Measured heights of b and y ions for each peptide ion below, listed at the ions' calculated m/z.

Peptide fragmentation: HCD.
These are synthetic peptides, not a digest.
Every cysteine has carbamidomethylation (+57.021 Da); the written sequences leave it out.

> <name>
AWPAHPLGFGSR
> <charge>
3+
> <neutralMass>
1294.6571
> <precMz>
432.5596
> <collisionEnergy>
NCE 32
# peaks
[175.119,30] = y1
[258.124,180] = b2
[319.172,30] = y3
[367.203,90] = y7(2+)
[435.733,200] = y8(2+)
[466.241,20] = y4
[471.251,20] = y9(2+)
[519.778,200] = y10(2+)
[523.262,160] = y5
[636.346,100] = y6
[733.399,999] = y7
[870.458,40] = y8
[941.495,20] = y9

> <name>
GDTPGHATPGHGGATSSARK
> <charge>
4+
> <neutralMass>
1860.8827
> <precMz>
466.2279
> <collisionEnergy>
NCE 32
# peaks
[147.113,10] = y1
[173.056,250] = b2
[231.145,50] = y4(2+)
[274.103,120] = b3
[274.661,60] = y5(2+)
[303.214,10] = y2
[324.505,70] = y10(3+)
[325.185,40] = y6(2+)
[374.251,120] = y3
[375.863,130] = y12(3+)
[389.214,30] = y8(2+)
[417.725,180] = y9(2+)
[461.283,280] = y4
[478.911,460] = y15(3+)
[486.254,320] = y10(2+)
[497.919,270] = y16(3+)
[514.765,110] = y11(2+)
[530.269,999] = y17(3+)
[548.315,280] = y5
[563.292,639] = y12(2+)
[563.952,330] = y18(3+)
[571.752,40] = b13(2+)
[607.271,10] = b14(2+)
[613.815,220] = y13(2+)
[717.863,60] = y15(2+)
[720.400,60] = y7
[746.374,120] = y16(2+)
[777.421,160] = y8
[834.443,450] = y9
[1125.576,30] = y12

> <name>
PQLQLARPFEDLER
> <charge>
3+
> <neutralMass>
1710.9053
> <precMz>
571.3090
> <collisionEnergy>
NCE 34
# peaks
[175.119,450] = y1
[226.119,470] = b2
[304.162,30] = y2
[339.203,70] = b3
[404.245,20] = b7(2+)
[417.246,250] = y3
[453.222,30] = y7(2+)
[467.261,30] = b4
[531.272,30] = y8(2+)
[532.273,80] = y4
[566.791,110] = y9(2+)
[623.333,210] = y10(2+)
[648.341,20] = b11(2+)
[687.362,400] = y11(2+)
[743.904,999] = y12(2+)
[807.934,599] = y13(2+)
[905.436,180] = y7

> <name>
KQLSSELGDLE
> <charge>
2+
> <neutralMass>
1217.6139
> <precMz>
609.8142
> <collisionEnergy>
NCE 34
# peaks
[148.060,829] = y1
[257.161,50] = b2
[261.145,509] = y2
[337.179,20] = b6(2+)
[370.245,230] = b3
[376.171,20] = y3
[393.721,30] = b7(2+)
[422.232,30] = b8(2+)
[433.193,30] = y4
[457.277,90] = b4
[479.746,30] = b9(2+)
[544.309,60] = b5
[546.277,40] = y5
[673.352,460] = b6
[786.436,180] = b7
[843.457,80] = b8
[958.484,999] = b9
[1071.568,100] = b10

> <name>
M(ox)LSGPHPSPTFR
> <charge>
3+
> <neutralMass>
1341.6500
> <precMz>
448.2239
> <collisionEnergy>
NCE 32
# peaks
[175.119,190] = y1
[260.648,100] = y4(2+)
[261.127,120] = b2
[322.187,20] = y2
[352.690,200] = y6(2+)
[405.180,20] = b4
[421.219,90] = y7(2+)
[423.235,30] = y3
[469.746,20] = y8(2+)
[498.257,90] = y9(2+)
[520.288,500] = y4
[541.773,490] = y10(2+)
[598.315,130] = y11(2+)
[607.320,240] = y5
[704.373,999] = y6
[841.432,80] = y7

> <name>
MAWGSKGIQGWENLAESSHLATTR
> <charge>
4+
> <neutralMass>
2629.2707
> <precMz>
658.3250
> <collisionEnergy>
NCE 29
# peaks
[175.119,108] = y1
[203.085,351] = b2
[276.167,27] = y2
[349.701,54] = y6(2+)
[377.214,108] = y3
[389.164,54] = b3
[393.217,54] = y7(2+)
[436.733,108] = y8(2+)
[446.186,27] = b4
[448.251,189] = y4
[501.254,135] = y9(2+)
[536.773,459] = y10(2+)
[561.336,162] = y5
[593.315,216] = y11(2+)
[638.322,54] = y17(3+)
[650.336,405] = y12(2+)
[657.329,54] = y18(3+)
[666.314,27] = b12(2+)
[698.394,108] = y6
[700.027,108] = y19(3+)
[714.857,351] = y13(2+)
[718.334,81] = b7
[729.038,108] = y20(3+)
[748.045,513] = y21(3+)
[785.426,135] = y7
[807.897,108] = y14(2+)
[810.072,999] = y22(3+)
[819.394,54] = b23(3+)
[831.418,135] = b8
[833.751,297] = y23(3+)
[836.408,297] = y15(2+)
[872.458,243] = y8
[900.437,108] = y16(2+)
[959.477,27] = b9
[985.490,135] = y18(2+)
[1001.501,243] = y9
[1016.498,54] = b10
[1072.538,270] = y10
[1121.564,54] = y21(2+)
[1185.622,54] = y11
[1428.708,27] = y13

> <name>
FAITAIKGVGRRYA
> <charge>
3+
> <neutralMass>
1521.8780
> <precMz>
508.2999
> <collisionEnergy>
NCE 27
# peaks
[219.113,261] = b2
[510.309,87] = y9(2+)
[545.828,217] = y10(2+)
[596.352,912] = y11(2+)
[652.893,999] = y12(2+)
[688.412,348] = y13(2+)

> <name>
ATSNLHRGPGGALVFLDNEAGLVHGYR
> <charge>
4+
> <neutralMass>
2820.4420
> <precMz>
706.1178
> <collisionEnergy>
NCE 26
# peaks
[173.092,125] = b2
[175.119,83] = y1
[266.635,250] = y4(2+)
[316.169,166] = y5(2+)
[338.182,42] = y2
[372.711,83] = y6(2+)
[374.167,42] = b4
[395.204,416] = y3
[401.222,208] = y7(2+)
[436.741,250] = y8(2+)
[487.251,83] = b5
[496.257,42] = b10(2+)
[501.262,42] = y9(2+)
[524.768,83] = b11(2+)
[531.295,42] = b16(3+)
[532.263,708] = y4
[558.283,166] = y10(2+)
[560.286,333] = b12(2+)
[615.797,125] = y11(2+)
[616.828,583] = b13(2+)
[624.310,83] = b6
[631.331,541] = y5
[650.666,208] = b19(3+)
[666.363,999] = b14(2+)
[672.339,166] = y12(2+)
[693.352,42] = b21(3+)
[733.387,125] = y21(3+)
[739.897,749] = b15(2+)
[744.415,125] = y6
[745.873,333] = y13(2+)
[779.073,166] = y22(3+)
[780.411,83] = b7
[795.407,166] = y14(2+)
[796.439,250] = b16(2+)
[801.437,749] = y7
[816.768,83] = y23(3+)
[853.952,541] = b17(2+)
[872.474,500] = y8
[883.793,125] = y25(3+)
[910.974,250] = b18(2+)
[975.495,166] = b19(2+)
[1001.516,83] = y9
[1011.014,42] = b20(2+)
[1039.524,208] = b21(2+)
[1096.066,83] = b22(2+)
[1115.559,83] = y10
[1230.586,83] = y11